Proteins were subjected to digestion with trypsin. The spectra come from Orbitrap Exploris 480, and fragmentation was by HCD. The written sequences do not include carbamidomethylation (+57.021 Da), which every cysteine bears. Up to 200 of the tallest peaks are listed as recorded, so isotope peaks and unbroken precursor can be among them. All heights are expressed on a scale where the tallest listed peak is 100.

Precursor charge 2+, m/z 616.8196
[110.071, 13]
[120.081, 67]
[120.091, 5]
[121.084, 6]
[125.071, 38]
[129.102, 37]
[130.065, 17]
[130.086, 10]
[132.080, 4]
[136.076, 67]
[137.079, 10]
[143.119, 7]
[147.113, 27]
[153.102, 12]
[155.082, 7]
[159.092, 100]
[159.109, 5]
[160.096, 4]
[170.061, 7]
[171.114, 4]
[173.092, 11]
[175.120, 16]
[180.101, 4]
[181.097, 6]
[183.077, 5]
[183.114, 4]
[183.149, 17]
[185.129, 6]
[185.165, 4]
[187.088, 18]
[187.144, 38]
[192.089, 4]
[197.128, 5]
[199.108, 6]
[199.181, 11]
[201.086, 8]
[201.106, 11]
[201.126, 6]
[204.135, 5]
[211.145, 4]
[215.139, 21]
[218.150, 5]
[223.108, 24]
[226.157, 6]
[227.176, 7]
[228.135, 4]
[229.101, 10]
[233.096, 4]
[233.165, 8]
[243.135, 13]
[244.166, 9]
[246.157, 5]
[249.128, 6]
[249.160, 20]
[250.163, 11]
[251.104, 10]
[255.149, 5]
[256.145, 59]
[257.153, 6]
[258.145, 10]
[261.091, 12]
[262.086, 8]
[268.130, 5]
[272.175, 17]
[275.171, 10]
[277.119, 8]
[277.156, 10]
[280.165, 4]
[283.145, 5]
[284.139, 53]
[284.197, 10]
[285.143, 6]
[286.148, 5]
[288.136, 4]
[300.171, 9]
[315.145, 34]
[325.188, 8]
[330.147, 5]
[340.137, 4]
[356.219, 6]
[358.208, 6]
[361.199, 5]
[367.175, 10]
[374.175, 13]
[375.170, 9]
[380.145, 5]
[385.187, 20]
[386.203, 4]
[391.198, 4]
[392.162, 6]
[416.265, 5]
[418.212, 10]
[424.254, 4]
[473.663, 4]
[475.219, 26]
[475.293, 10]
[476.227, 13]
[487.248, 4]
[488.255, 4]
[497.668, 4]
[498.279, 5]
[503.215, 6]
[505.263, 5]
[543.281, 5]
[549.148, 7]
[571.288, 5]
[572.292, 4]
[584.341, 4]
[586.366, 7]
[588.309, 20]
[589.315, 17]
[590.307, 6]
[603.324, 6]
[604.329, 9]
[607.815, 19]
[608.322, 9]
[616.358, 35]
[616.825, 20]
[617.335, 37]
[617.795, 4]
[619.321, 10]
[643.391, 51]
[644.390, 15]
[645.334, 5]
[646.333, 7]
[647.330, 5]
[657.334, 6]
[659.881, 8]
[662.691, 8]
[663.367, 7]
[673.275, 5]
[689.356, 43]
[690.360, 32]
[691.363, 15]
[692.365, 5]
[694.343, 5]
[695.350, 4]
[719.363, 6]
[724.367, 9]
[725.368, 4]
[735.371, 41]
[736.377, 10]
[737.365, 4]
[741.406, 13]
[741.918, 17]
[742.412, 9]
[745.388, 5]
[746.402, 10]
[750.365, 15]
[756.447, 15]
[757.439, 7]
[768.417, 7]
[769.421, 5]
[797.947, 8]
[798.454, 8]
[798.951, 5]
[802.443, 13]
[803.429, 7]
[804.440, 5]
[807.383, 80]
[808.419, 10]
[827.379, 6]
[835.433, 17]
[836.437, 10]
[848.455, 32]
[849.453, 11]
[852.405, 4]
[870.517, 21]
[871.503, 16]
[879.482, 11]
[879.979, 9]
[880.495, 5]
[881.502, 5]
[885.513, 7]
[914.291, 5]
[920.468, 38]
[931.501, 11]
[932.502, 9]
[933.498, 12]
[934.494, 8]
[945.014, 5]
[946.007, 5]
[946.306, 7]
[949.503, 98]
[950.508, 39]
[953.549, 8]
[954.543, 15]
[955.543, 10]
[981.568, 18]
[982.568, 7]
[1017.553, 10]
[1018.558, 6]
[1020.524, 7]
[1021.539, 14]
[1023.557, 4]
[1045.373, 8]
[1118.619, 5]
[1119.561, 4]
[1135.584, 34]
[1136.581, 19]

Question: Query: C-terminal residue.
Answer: Lysine (K).

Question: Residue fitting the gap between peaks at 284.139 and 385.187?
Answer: The observed gap, 101.048, agrees with the residue mass of threonine (T), 101.048.

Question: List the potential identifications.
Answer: PWTIMESLQK
Conf.: firm

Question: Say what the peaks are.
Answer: Imm-W 159.09; y8 949.50; a2 256.15; b2 284.14; y6 735.37; y8 M+1 950.51; y1-H2O 129.10; y9 1135.58; y7 848.46; y1 147.11; internal-TIME 475.22; precursor^2 616.83; b3 385.19; precursor-H2O^2 607.82; y9 M+1 1136.58; internal-TIME M+1 476.23; internal-IME 374.18; y8-H2O 931.50; y7 M+1 849.45; y2 275.17; b3-H2O 367.18; y2-NH3 258.15; y4 475.29; y6 M+1 736.38; y1-NH3 130.09; precursor-H2O^2 M+1 608.32; y5 604.33; y8-H2O M+1 932.50; b2 M+1 285.14; b7-H2O 827.38; Imm-W M+1 160.10